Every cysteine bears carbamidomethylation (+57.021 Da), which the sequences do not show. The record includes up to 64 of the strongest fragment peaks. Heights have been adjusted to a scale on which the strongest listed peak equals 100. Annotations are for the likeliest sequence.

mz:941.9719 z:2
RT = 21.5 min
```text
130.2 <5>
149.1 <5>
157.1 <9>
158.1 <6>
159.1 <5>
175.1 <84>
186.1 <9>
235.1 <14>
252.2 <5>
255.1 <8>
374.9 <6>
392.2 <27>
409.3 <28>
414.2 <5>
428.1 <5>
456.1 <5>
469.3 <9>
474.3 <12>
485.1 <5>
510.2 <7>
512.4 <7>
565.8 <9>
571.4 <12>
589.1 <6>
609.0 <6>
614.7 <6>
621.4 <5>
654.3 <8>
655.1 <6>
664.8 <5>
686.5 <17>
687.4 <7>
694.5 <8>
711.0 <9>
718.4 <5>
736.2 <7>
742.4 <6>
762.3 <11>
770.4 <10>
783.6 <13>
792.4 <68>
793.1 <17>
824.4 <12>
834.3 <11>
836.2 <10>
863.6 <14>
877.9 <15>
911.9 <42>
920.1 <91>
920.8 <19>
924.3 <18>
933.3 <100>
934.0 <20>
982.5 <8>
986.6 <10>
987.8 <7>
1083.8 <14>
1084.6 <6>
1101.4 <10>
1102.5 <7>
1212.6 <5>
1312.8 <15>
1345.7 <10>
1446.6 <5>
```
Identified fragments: {"a2 or y1-H2O": 157.1, "y1": 175.1, "y3-NH3": 392.2, "y3": 409.3, "y4": 510.2, "b5": 571.4, "b6-H2O": 654.3, "b7-NH3 or y15-H2O²⁺": 783.6, "y15²⁺": 792.4, "y8": 824.4, "y9": 911.9, "parent-H2O²⁺": 933.3, "y10": 982.5, "y11": 1083.8, "y13": 1312.8, "a14": 1345.7}
ID: AIDRDTQTASAGSVTPHR (99%)
Modified residues: none
Monoisotopic mass: 1881.9293 Da
Precursor error: -0.0 ppm
Intensity explained: 48%
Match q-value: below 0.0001
Measured neutral mass: 1881.929 Da

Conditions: This one is from Mycolicibacterium smegmatis. Conditions of this sample: material: whole cells; medium: Middlebrook 7H9; time: mid-exponential phase (OD600 0.8); genotype: nagA deletion mutant. Cleavage enzyme: trypsin. The instrument was Orbitrap Fusion. Fragment tolerance: 0.5 m/z.